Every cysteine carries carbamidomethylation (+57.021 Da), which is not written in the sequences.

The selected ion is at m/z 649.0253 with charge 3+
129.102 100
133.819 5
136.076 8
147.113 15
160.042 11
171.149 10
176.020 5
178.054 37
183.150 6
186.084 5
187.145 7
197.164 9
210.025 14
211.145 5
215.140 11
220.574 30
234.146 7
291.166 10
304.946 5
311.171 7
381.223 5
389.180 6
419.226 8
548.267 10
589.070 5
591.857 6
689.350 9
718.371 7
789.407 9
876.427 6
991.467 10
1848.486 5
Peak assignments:
147.11	y1
234.15	y2
291.17	y3
419.23	y4
548.27	y5
718.37	y7
789.41	y8
991.47	y10
129.10	y1-H2O
Putative IDs:
1. KLTLLADKADSAAVEQGSK: 99%
Modified residues: none | Calculated mass: 1944.0528 Da | Measured neutral mass: 1944.054 Da | Order taken from the database: K1-A9, D10-S11, A13-V14

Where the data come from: Enzymatic digestion was performed using trypsin. The instrument was Orbitrap Fusion. Note that fragments of known charge are reported as if singly charged.